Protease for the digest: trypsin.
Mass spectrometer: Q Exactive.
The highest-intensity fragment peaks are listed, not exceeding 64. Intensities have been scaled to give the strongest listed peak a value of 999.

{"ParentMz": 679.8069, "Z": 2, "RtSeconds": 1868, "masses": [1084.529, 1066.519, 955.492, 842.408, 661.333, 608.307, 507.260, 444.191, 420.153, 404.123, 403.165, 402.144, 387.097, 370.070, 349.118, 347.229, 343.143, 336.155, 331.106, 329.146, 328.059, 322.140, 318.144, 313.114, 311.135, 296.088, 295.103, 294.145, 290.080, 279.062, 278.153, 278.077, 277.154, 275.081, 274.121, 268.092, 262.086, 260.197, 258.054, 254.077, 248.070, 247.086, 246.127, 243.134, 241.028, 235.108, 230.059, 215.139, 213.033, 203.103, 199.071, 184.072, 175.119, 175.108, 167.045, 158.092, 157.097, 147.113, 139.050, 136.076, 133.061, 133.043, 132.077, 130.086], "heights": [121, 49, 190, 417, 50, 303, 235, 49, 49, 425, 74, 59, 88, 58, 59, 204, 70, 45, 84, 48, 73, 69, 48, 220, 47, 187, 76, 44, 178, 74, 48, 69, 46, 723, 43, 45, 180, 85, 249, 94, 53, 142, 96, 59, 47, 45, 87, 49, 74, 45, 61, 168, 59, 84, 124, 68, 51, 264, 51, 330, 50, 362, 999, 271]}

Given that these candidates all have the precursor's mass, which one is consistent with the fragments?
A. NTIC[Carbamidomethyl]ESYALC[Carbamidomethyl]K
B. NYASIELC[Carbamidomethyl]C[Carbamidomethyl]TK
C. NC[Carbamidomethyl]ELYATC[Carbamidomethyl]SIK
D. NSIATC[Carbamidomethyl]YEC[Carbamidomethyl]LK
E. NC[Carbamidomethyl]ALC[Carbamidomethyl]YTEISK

Selected: C, NC[Carbamidomethyl]ELYATC[Carbamidomethyl]SIK. b and y ions with a match: 1 for A, 1 for B, 10 for C, 2 for D and 5 for E.

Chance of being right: 0.99
Labelled peaks:
mz,ion
147.113,y1
260.197,y2
347.229,y3
507.260,y4
608.307,y5
842.408,y7
955.492,y8
1084.529,y9
275.081,b2
404.123,b3
130.086,y1-NH3
661.333,y6-H2O
1066.519,y9-H2O
258.054,b2-NH3
387.097,b3-NH3
247.086,a2
215.139,internal EL-CO
230.059,internal C[Carbamidomethyl]S-H2O
235.108,internal YA
243.134,internal EL
248.070,internal C[Carbamidomethyl]S
262.086,internal TC[Carbamidomethyl]
277.154,internal LY
290.080,internal C[Carbamidomethyl]E
318.144,internal YAT-H2O
331.106,internal TC[Carbamidomethyl]S-H2O
336.155,internal YAT
349.118,internal TC[Carbamidomethyl]S
403.165,internal C[Carbamidomethyl]EL
420.153,internal ATC[Carbamidomethyl]S
133.043,imm C(cam)
136.076,imm Y